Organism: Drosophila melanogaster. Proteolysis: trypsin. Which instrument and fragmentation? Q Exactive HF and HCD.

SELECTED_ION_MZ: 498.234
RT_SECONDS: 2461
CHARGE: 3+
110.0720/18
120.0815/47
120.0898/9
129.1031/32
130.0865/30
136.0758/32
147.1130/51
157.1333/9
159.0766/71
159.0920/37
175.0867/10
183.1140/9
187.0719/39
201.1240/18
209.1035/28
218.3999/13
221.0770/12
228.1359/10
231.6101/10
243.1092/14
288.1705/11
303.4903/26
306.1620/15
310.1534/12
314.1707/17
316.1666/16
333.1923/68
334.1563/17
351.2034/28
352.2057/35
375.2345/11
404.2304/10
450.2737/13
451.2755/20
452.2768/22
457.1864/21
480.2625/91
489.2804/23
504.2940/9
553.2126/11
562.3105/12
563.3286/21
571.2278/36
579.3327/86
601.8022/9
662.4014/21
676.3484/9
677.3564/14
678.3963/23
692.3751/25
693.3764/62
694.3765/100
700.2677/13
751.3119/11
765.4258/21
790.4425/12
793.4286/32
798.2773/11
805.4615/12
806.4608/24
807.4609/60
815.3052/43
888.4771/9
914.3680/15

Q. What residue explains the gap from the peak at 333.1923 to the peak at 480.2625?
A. A residue mass of 147.0684, that of phenylalanine (F), matches the observed gap of 147.0702.

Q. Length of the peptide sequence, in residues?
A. The peptide has 12 residues.

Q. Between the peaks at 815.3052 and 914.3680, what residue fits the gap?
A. Peak-to-peak difference 99.0628; matches valine (V), residue mass 99.0684.

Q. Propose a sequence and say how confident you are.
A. AHTM(+15.99)NEDVVFWK (99%)

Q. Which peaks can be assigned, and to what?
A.
110.0720: Imm-H
120.0815: Imm-F
129.1031: y1-H2O
130.0865: y1-NH3
147.1130: y1
159.0920: Imm-W
209.1035: b2
306.1620: internal-FW-CO
310.1534: b3
314.1707: internal-DVV
316.1666: y2-NH3
333.1923: y2
334.1563: internal-FW
457.1864: b4
480.2625: y3
553.2126: b5-H2O
562.3105: y4-NH3
571.2278: b5
579.3327: y4
678.3963: y5
700.2677: b6
793.4286: y6
798.2773: b7-NH3
815.3052: b7
914.3680: b8

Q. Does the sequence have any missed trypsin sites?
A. Missed sites: 0.

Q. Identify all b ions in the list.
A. b2, b3, b4, b5, b6, b7 and b8.